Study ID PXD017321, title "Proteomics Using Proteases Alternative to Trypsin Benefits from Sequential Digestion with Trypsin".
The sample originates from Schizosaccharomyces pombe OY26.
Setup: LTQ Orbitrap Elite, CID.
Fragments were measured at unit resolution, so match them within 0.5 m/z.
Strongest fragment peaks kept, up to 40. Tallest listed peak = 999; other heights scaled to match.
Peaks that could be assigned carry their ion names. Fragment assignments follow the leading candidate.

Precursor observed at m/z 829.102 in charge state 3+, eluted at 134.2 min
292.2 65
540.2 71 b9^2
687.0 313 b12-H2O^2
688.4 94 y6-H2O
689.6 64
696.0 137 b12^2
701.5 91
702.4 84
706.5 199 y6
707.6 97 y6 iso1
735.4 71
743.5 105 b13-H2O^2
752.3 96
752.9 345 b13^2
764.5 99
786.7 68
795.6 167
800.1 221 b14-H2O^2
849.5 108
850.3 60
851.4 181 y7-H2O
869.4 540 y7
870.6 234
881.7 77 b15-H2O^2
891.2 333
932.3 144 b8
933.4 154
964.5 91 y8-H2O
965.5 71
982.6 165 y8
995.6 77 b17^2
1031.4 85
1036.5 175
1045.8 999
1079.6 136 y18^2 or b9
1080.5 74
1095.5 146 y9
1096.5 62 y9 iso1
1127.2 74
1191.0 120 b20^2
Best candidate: DDPKSELFFPTILLYPLVYQS
Chance of being right: 0.90
Elemental formula: C120H177N23O34; Calculated monoisotopic mass: 2484.2828 Da; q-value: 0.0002; Protein: Hsp70/Hsp90 co-chaperone cns1 (cns1, O13754); Organism: Schizosaccharomyces pombe; Precursor neutral mass: 2484.284 Da